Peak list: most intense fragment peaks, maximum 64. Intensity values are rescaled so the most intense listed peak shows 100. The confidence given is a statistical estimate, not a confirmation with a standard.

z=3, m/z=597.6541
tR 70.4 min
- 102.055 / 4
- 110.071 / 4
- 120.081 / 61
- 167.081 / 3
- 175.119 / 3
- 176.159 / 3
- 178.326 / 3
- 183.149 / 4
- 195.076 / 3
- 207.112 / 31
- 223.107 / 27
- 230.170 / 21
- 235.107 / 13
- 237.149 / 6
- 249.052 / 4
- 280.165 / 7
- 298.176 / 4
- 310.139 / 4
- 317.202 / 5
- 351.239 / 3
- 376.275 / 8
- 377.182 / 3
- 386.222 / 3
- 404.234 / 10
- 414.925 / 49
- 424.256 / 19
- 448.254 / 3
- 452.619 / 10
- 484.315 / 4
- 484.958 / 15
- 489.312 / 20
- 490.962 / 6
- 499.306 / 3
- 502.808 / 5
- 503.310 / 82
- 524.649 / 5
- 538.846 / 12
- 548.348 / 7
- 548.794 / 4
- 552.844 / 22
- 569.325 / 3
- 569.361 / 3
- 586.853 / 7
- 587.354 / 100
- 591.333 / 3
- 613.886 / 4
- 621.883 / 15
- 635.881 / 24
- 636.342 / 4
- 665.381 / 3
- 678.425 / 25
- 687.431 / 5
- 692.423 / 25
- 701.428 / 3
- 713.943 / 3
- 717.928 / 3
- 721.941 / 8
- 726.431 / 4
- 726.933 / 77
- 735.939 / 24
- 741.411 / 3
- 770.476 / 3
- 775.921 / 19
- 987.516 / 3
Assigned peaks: 120.081: immonium F, 207.112: internal SF-CO, 223.107: y2, 230.170: intact tag, 235.107: internal SF, 280.165: internal PLS-H2O, 298.176: internal PLS, 310.139: y3, 317.202: b1, 386.222: b2-H2O, 404.234: b2, 503.310: b5^2+, 552.844: b6^2+, 587.354: b7-H3PO4^2+, 635.881: b8-H3PO4^2+, 636.342: b7^2+, 692.423: b9-H3PO4^2+, 735.939: b10-H3PO4^2+, 741.411: b9^2+, 775.921: b10-H2O^2+
Likeliest peptide: (+229.16)-SSPFK(+229.16)VS(+79.97)PLSFG (0.99)
Modified residues: a TMT 6/10/11-plex tag on the N-terminus, a TMT 6/10/11-plex tag on K5 and phosphorylation on S7 | Precursor error: -0.9 ppm | Explained intensity: 56% | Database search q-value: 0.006 | Source protein: Caveolae-associated protein 2 (Cavin2, Q63918) | Residues: 287-298 | Observed mass: 1789.940 Da | Stretches of unproven order: P3-K5, P8-L9, F11-G12

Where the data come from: organism=Mus musculus. Recorded for this sample: strain: C57BL/6J; material: quadriceps muscle; extract: TiO2 phosphopeptide enrichment (acetyl-lysine flow-through); sex: female; mixed groups: young, aged, aged + Corylin, pooled reference. The sample was digested using trypsin. Mass spectrometer used: Orbitrap Fusion Lumos.